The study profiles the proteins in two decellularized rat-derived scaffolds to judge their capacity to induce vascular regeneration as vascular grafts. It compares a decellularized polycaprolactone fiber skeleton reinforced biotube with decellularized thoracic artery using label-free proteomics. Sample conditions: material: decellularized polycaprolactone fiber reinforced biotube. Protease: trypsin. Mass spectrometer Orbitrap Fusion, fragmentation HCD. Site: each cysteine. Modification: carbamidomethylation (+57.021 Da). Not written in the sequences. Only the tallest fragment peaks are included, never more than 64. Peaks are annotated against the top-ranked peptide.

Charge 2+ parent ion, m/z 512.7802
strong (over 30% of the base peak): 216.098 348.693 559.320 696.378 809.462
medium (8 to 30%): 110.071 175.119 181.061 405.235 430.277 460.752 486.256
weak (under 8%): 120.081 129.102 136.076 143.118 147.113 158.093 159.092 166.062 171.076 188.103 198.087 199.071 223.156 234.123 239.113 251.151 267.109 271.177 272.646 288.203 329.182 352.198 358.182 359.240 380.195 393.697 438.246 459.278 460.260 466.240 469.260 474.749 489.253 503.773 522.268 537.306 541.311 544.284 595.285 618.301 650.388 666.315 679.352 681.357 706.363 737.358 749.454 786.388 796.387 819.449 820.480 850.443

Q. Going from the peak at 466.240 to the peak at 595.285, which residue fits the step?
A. The difference is 129.045, which corresponds to glutamate (E), residue mass 129.043.

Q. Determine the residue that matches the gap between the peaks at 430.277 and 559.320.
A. A residue mass of 129.043, that of glutamate (E), matches the observed gap of 129.043.

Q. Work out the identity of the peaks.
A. 110.07 -> imm(H); 158.09 -> y1-NH3; 175.12 -> y1; 188.10 -> a2; 198.09 -> b2-H2O; 199.07 -> b2-NH3; 216.10 -> b2; 223.16 -> internal IH-CO; 239.11 -> internal HE-CO; 251.15 -> internal IH; 267.11 -> internal HE; 271.18 -> y2-NH3; 288.20 -> y2; 329.18 -> b3; 348.69 -> y6^2+; 359.24 -> y3; 380.20 -> internal IHE; 405.24 -> y7^2+; 430.28 -> y4; 438.25 -> a4; 460.26 -> y8-H2O^2+; 460.75 -> y8-NH3^2+; 466.24 -> b4; 469.26 -> y8^2+; 503.77 -> p-H2O^2+; 541.31 -> y5-H2O; 559.32 -> y5; 595.29 -> b5; 666.32 -> b6; 679.35 -> y6-NH3; 696.38 -> y6; 737.36 -> b7; 809.46 -> y7; 850.44 -> b8

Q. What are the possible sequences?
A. SQIHEAALR (near certain, 99%)

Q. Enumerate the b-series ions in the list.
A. b2, b3, b4, b5, b6, b7 and b8.

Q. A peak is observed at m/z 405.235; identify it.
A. It is y7^2+ at m/z 405.235: the last 7 residues (IHEAALR), charge 2+.

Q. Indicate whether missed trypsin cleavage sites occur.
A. None.

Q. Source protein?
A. Myoferlin (Myof, A0ABK0LPZ8), residues 731 to 739 (other genes whose proteins hold it: 1).